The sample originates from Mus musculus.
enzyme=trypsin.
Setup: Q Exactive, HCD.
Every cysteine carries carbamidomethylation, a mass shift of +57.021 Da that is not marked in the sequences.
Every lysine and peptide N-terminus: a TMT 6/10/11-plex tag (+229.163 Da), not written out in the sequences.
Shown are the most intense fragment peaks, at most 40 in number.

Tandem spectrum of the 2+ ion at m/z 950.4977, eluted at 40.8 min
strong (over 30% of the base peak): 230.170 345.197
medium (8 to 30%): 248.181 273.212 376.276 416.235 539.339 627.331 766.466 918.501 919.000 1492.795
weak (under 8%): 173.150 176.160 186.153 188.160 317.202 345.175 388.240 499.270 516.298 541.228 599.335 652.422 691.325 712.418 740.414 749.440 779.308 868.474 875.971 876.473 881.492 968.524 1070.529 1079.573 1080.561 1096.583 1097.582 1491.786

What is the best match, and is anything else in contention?
1. N[Deamidated]AM[Oxidation]QIQSDNLYK (0.99)

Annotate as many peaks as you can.
| m/z | ion |
|---|---|
| 376.28 | y1 +K |
| 539.34 | y2 +Y |
| 652.42 | y3 +L |
| 766.47 | y4 +N |
| 881.49 | y5 +D |
| 968.52 | y6 +S |
| 1096.58 | y7 +Q |
| 345.20 | b1 +N[Deamidated] |
| 416.24 | b2 +A |
| 691.33 | b4 +M[Oxidation]Q |
| 749.44 | y4-NH3 |
| 499.27 | b3-CH4SO |
| 627.33 | b4-CH4SO |
| 740.41 | b5-CH4SO |
| 868.47 | b6-CH4SO |
| 1070.53 | b8-CH4SO |
| 317.20 | a1 |
| 388.24 | a2 |
| 918.50 | prec-CH4SO++ |
| 230.17 | whole tag |
| 919.00 | prec-CH4SO++ iso1 |
| 1097.58 | y7 iso1 |

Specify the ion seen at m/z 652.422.
Peak m/z 652.422 -> y3: the last 3 residues (LYK), charge 1+.

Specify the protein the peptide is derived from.
Nebulin (Neb, A0A571BF58), residues 1665 to 1676.